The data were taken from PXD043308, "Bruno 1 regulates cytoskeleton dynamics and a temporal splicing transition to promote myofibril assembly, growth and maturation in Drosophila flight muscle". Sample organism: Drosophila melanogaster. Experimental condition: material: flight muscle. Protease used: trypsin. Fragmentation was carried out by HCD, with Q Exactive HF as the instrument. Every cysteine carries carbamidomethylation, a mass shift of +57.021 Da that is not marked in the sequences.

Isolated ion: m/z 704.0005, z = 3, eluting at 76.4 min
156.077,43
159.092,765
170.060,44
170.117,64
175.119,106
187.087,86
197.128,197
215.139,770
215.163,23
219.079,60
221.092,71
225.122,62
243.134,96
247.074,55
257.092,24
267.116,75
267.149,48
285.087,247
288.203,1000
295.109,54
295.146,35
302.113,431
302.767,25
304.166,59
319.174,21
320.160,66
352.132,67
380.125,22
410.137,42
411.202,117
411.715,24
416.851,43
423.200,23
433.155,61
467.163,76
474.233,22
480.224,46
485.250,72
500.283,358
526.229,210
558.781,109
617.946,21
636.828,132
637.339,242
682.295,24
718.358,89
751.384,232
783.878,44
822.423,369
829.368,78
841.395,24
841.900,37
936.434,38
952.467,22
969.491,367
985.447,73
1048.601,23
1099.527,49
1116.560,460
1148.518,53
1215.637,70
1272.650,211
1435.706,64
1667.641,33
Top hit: EIWDMYGVFFANHPDLR (99%)
Modifications: none; Formula: C99H136N24O26S; Error: +0.9 ppm; Cleavages seen: 14 of 16; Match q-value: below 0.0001; Source protein: NADH dehydrogenase [ubiquinone] iron-sulfur protein 3, mitochondrial (ND-30, Q9VZU4); Protein positions: 171-187; Organism: Drosophila melanogaster; Observed mass: 2108.980 Da; Stretches of unproven order: E1-I2, P14-D15
Assigned peaks:
159.092: imm(W)
175.119: y1
215.139: a2
219.079: DM-CO internal
221.092: YG internal
225.122: b2-H2O
243.134: b2
247.074: DM internal
267.116: MY-CO internal
267.149: FF-CO internal
288.203: y2
295.109: MY internal
295.146: FF internal
302.113: WD internal
304.166: GVF internal
319.174: y5^2
320.160: YGV internal
352.132: MYG internal
410.137: DMY internal
411.202: b3-H2O
411.715: y7^2
433.155: WDM internal
467.163: DMYG internal
480.224: FFAN internal
485.250: y8^2
500.283: y4
526.229: b4-H2O
558.781: y9^2
636.828: y11^2
637.339: y5
718.358: y12^2
751.384: y6
783.878: y13^2
822.423: y7
841.395: y14^2
841.900: y14^2 iso1
952.467: y8-NH3
969.491: y8
1099.527: y9-NH3
1116.560: y9
1215.637: y10
1272.650: y11
1435.706: y12